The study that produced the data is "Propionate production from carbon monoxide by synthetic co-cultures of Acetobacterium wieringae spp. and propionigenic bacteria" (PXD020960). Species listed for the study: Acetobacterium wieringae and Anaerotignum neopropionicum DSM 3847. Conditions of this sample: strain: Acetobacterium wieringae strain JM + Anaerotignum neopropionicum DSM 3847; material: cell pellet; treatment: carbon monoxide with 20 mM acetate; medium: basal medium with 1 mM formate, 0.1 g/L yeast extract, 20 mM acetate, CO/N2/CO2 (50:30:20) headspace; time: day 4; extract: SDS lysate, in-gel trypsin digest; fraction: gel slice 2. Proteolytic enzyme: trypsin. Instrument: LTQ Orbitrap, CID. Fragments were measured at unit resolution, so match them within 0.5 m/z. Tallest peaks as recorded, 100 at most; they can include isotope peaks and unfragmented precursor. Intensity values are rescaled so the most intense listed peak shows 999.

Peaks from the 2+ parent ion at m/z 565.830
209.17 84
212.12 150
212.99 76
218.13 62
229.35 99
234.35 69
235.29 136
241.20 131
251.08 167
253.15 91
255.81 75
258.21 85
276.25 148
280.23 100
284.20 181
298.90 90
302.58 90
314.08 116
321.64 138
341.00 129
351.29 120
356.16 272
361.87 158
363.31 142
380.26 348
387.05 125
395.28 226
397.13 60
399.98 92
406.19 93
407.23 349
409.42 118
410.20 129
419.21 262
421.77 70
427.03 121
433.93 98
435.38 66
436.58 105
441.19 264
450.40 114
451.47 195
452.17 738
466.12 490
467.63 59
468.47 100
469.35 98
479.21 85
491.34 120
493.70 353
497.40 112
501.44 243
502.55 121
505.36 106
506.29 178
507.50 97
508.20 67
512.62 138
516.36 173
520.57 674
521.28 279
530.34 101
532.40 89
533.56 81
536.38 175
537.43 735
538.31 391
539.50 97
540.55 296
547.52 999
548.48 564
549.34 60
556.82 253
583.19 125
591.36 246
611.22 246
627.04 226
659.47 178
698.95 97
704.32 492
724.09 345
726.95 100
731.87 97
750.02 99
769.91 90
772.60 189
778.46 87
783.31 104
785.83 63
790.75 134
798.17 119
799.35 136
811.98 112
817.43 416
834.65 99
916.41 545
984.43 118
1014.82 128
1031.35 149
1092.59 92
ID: VDVLLAIMEK
Conf.: firm
Could also be: none
Mods: none; Molecular formula: C51H91N11O15S; Calculated monoisotopic mass: 1129.6417 Da; Matched intensity: 18%; Bond coverage: 9 of 9; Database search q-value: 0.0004; Precursor neutral mass: 1129.645 Da
Assigned peaks:
276.25  y2
314.08  b3
407.23  y3
427.03  b4
516.36  y9²⁺
556.82  parent-H2O²⁺
591.36  y5
611.22  b6
704.32  y6
817.43  y7
916.41  y8
984.43  b9
1031.35  y9